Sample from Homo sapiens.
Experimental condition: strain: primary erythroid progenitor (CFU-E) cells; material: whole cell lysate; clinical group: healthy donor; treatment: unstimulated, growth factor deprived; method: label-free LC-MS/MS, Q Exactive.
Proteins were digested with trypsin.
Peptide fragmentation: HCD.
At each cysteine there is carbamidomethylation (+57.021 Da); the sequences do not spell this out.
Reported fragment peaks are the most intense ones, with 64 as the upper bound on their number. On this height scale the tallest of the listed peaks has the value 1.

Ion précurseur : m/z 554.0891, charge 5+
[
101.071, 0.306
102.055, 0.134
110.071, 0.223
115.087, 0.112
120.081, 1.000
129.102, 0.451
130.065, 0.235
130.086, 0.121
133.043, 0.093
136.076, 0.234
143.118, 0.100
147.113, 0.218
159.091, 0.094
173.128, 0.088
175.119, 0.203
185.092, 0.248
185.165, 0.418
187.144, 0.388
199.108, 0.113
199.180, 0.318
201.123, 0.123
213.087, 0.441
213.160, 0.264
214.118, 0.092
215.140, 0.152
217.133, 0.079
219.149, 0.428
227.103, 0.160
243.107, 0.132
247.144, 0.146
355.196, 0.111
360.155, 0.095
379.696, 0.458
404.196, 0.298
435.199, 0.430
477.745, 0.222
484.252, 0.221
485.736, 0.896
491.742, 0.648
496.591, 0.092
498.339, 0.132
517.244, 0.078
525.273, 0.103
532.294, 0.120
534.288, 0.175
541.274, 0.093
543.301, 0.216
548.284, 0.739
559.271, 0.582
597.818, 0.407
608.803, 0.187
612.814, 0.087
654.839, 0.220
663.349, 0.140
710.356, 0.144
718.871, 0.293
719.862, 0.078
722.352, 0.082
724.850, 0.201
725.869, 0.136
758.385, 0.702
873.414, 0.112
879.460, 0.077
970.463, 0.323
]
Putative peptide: CKIDTHNIIVNQLVFPDPEKPCK as its M+1 isotope
ID confidence: high, 90%
Modifications: only the fixed ones | Share of listed intensity explained: 74% | Taxon: Homo sapiens | Residues the ladder does not order: C1-D4, T5-N7, P18-E19, P21-C22
Matched peaks:
y_1 147.113
y_3 404.196
y_4 532.294
y_6 758.385
y_6²⁺ 379.696
y_7 873.414
y_8 970.463
y_8²⁺ 485.736
y_9²⁺ 559.271
y_10²⁺ 608.803
b_4 517.244
b_7²⁺ 435.199
b_8²⁺ 491.742
b_9²⁺ 548.284
b_10²⁺ 597.818
b_11²⁺ 654.839
b_12²⁺ 718.871
y_1-H2O 129.102
y_1-NH3 130.086
b_12-NH3²⁺ 710.356
a_1 133.043
internal PD-CO 185.092
internal IV-CO 185.165
internal PE-CO 199.108
internal PD 213.087
internal IV 213.160
internal VN 214.118
internal VF-CO 219.149
internal PE 227.103
internal NQ 243.107
internal VF 247.144
internal PEK 355.196
internal FPD 360.155
Imm-Q 101.071
Imm-E 102.055
Imm-H 110.071
Imm-F 120.081